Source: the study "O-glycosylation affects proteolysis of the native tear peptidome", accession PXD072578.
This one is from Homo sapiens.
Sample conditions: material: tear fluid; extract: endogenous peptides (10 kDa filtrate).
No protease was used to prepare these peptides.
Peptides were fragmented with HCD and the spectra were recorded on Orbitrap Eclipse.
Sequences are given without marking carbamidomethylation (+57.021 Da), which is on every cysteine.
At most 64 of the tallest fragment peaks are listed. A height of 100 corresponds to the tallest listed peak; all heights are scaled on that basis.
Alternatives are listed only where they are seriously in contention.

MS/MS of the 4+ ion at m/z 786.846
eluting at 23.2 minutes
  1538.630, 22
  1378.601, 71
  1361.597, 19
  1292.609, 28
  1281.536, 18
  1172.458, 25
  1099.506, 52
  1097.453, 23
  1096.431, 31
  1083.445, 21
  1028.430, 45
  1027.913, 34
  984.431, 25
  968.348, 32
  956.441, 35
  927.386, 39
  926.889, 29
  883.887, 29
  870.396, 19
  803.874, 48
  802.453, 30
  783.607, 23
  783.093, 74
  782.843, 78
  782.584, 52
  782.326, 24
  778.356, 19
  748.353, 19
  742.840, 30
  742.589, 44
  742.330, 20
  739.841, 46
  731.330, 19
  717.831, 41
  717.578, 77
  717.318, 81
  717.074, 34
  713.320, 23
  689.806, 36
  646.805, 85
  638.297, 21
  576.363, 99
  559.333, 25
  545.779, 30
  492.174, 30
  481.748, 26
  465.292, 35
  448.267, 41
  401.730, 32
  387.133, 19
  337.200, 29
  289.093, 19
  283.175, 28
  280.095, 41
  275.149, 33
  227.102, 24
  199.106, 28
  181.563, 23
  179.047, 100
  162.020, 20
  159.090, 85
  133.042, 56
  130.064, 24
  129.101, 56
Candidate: RYKKPECQSDWQCPGKKRCCPDTC
Reliability: confident
Modified residues: only the fixed ones
Elemental formula: C128H202N42O41S5
Cleavages seen: 15 of 23
Protein match: Antileukoproteinase (SLPI, P03973)
Organism: Homo sapiens
Assignments:
imm(C(cam)): 133.042
imm(W): 159.090
y1: 179.047
internal PE-CO: 199.106
internal PE: 227.102
y2: 280.095
internal PGK: 283.175
internal PEC: 387.133
b6^2+: 401.730
b3: 448.267
b7^2+: 481.748
y4: 492.174
b8^2+: 545.779
b4-NH3: 559.333
b4: 576.363
b10-NH3^2+: 638.297
b10^2+: 646.805
y11^2+: 689.806
b11-NH3^2+: 731.330
b11^2+: 739.841
prec-NH3^4+: 782.584
b6: 802.453
b12^2+: 803.874
b13^2+: 883.887
y14^2+: 926.889
y14^2+ M+1: 927.386
y7: 968.348
y16^2+: 1027.913
y17-NH3^2+: 1083.445
y8: 1096.431
y10: 1281.536
b10: 1292.609
y11: 1378.601
y12: 1538.630